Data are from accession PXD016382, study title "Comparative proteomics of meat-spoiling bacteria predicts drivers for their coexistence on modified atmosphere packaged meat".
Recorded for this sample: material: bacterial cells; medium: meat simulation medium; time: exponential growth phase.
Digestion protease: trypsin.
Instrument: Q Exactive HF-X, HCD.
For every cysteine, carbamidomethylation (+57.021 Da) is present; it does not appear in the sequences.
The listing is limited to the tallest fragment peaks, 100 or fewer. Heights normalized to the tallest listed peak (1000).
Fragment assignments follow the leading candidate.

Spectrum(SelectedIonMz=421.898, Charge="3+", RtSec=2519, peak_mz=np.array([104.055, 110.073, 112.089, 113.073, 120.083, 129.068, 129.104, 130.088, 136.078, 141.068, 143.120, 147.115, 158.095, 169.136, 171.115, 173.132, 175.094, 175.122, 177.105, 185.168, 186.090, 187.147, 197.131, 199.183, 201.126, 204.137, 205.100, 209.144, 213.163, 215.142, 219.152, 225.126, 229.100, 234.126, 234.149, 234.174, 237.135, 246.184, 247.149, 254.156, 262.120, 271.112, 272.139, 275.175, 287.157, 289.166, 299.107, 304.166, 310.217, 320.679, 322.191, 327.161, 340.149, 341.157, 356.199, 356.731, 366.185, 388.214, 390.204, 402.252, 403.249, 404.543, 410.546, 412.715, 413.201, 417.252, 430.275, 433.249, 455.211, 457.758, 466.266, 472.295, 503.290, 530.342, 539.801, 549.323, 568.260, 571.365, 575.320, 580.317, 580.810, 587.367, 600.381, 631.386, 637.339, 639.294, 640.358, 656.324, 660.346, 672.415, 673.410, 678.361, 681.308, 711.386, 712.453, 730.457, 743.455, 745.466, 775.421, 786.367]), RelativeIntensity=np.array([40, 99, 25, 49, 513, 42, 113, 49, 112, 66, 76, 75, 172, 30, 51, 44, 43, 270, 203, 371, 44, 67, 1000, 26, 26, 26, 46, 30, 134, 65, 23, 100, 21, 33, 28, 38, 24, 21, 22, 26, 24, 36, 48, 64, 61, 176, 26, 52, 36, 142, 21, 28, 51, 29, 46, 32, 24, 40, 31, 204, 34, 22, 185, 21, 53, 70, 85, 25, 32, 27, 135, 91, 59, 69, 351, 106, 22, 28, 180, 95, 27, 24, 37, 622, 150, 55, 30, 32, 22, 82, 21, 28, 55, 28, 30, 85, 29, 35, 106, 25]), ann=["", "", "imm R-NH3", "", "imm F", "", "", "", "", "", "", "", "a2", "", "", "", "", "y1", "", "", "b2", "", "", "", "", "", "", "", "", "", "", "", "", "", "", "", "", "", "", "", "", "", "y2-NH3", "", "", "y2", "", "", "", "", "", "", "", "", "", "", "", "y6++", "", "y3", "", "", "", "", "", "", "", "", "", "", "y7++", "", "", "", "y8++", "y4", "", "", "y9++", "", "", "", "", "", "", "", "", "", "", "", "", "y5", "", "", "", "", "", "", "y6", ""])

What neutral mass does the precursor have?
Computed: 1262.672 Da. Method: (m/z − 1.00728) × 3.

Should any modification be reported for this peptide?
No modifications to list.

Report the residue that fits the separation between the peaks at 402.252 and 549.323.
It works out to 147.071, which fits phenylalanine (F) (residue mass 147.068).

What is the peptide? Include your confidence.
1. NAFRPEFLNR - high

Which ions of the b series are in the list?
b2.

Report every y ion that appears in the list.
y1, y2, y3, y4, y5, y6, y7, y8 and y9.